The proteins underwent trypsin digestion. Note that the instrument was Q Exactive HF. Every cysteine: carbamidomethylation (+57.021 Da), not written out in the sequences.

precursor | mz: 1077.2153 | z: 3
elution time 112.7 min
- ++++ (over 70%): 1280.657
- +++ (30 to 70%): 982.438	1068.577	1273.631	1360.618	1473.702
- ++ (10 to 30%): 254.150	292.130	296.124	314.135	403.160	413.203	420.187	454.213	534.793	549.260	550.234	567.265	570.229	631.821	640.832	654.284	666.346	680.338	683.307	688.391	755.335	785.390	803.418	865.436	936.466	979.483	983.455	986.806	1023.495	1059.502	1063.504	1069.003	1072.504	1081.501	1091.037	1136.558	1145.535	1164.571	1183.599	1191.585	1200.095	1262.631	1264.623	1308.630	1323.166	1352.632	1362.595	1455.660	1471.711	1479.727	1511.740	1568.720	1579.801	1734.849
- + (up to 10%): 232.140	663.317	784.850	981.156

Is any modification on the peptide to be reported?
Yes. The peptide carries the following: deamidation on N20.

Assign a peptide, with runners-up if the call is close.
VTAPDTVFAFSQAESVWLPN(+0.98)HKDVLETAR, probability 0.99

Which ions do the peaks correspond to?
688.391 y6 | 803.418 y7 | 1068.577 y9 | 534.793 y9²⁺ | 1183.599 y10 | 1280.657 y11 | 640.832 y11²⁺ | 1579.801 y13 | 1091.037 y19²⁺ | 1164.571 y20²⁺ | 1200.095 y21²⁺ | 1273.631 y22²⁺ | 1323.166 y23²⁺ | 1479.727 y26²⁺ | 1136.558 b11 | 1264.623 b12 | 1262.631 y11-H2O | 631.821 y11-H2O²⁺ | 1191.585 y21-NH3²⁺ | 254.150 b3-H2O | 567.265 b6-H2O | 666.346 b7-H2O | 296.124 int PDT-H2O | 314.135 int PDT | 413.203 int PDTV

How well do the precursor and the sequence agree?
Theoretical m/z = 1077.2103, thus error = +4.6 ppm.

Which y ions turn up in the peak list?
y6, y7, y9, y10, y11, y13, y19, y20, y21, y22, y23 and y26.

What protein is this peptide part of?
Pyruvate dehydrogenase (E1 subunit beta) (BATR1942_05065, A0ABN3ZBK5), residues 292 to 320.